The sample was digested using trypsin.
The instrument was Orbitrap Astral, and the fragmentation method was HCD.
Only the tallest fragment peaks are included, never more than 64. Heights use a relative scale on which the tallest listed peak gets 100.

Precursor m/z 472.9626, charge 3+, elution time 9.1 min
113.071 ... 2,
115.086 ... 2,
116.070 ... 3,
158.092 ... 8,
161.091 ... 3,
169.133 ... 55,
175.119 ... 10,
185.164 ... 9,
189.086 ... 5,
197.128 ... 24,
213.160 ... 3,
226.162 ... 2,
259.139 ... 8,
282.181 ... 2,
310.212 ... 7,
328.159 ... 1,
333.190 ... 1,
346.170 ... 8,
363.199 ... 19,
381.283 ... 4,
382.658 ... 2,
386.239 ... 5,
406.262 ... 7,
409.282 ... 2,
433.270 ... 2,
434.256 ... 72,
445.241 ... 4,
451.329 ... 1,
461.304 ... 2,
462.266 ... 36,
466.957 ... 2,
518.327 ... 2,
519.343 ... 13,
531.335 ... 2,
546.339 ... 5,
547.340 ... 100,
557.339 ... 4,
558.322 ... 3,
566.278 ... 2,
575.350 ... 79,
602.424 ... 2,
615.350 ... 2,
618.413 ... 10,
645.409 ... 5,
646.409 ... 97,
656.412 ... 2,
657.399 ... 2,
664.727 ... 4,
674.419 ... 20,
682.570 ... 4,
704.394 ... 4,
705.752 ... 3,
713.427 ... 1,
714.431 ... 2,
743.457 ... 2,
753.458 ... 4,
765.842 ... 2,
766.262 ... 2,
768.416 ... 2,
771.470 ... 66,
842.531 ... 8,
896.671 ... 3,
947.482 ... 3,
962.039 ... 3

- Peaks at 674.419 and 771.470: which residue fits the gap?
  Measured gap 97.051 versus residue mass 97.053: a match to proline (P).

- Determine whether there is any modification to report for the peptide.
  Yes, a TMTpro tag on the N-terminus.

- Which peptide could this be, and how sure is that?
  (+304.21)-EIVPVLVSTR, 99%

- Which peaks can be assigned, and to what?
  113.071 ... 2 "unassigned",
115.086 ... 2 "unassigned",
116.070 ... 3 "unassigned",
158.092 ... 8 "y1-NH3",
161.091 ... 3 "int(ST-CO)",
169.133 ... 55 "int(VP-CO)",
175.119 ... 10 "y1",
185.164 ... 9 "int(IV-CO)",
189.086 ... 5 "int(ST)",
197.128 ... 24 "int(VP)",
213.160 ... 3 "int(IV)",
226.162 ... 2 "unassigned",
259.139 ... 8 "y2-NH3",
282.181 ... 2 "unassigned",
310.212 ... 7 "int(IVP)",
328.159 ... 1 "unassigned",
333.190 ... 1 "unassigned",
346.170 ... 8 "y3-NH3",
363.199 ... 19 "y3",
381.283 ... 4 "unassigned",
382.658 ... 2 "unassigned",
386.239 ... 5 "y7++",
406.262 ... 7 "a1",
409.282 ... 2 "int(IVPV)",
433.270 ... 2 "unassigned",
434.256 ... 72 "b1",
445.241 ... 4 "y4-NH3",
451.329 ... 1 "unassigned",
461.304 ... 2 "unassigned",
462.266 ... 36 "y4",
466.957 ... 2 "precursor-H2O+++",
518.327 ... 2 "unassigned",
519.343 ... 13 "a2",
531.335 ... 2 "unassigned",
546.339 ... 5 "unassigned",
547.340 ... 100 "b2",
557.339 ... 4 "y5-H2O",
558.322 ... 3 "y5-NH3",
566.278 ... 2 "unassigned",
575.350 ... 79 "y5",
602.424 ... 2 "unassigned",
615.350 ... 2 "unassigned",
618.413 ... 10 "a3",
645.409 ... 5 "unassigned",
646.409 ... 97 "b3",
656.412 ... 2 "y6-H2O",
657.399 ... 2 "unassigned",
664.727 ... 4 "unassigned",
674.419 ... 20 "y6",
682.570 ... 4 "unassigned",
704.394 ... 4 "unassigned",
705.752 ... 3 "unassigned",
713.427 ... 1 "unassigned",
714.431 ... 2 "unassigned",
743.457 ... 2 "b4",
753.458 ... 4 "y7-H2O",
765.842 ... 2 "unassigned",
766.262 ... 2 "unassigned",
768.416 ... 2 "unassigned",
771.470 ... 66 "y7",
842.531 ... 8 "b5",
896.671 ... 3 "unassigned",
947.482 ... 3 "unassigned",
962.039 ... 3 "unassigned"